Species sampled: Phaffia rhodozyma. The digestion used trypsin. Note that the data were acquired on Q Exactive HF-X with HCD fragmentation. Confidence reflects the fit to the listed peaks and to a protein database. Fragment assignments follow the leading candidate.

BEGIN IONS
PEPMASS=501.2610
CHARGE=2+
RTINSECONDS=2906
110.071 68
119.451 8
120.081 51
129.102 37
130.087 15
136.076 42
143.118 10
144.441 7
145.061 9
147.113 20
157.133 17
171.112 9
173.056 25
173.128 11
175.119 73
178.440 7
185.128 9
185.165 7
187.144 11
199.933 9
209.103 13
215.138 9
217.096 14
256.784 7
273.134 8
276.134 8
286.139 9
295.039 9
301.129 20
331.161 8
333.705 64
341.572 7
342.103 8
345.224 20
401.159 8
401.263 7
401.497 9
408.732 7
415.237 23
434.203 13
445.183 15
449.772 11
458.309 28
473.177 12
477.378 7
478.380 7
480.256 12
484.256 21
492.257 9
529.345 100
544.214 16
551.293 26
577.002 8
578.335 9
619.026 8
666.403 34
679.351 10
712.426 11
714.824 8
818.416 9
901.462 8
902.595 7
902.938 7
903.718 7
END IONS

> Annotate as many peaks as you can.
[(529.345, "y5"), (175.119, "y1"), (110.071, "immonium H"), (333.705, "y6++"), (136.076, "immonium Y"), (666.403, "y6"), (458.309, "y4"), (173.056, "b2"), (415.237, "y7++"), (345.224, "y3"), (301.129, "internal-YH"), (157.133, "internal-AI-CO"), (544.214, "b5"), (445.183, "a4"), (209.103, "internal-HA"), (473.177, "b4"), (143.118, "internal-IG-CO"), (171.112, "internal-IG"), (492.257, "prec-H2O++"), (185.128, "internal-AI"), (145.061, "a2"), (273.134, "internal-YH-CO")]

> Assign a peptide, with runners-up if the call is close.
GDYHAIGIR, confident, 99%

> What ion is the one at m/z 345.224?
m/z 345.224 represents y3, namely the last 3 residues (GIR), charge 1+.

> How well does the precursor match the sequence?
Calculated m/z 501.2618 implies an error of -1.6 ppm.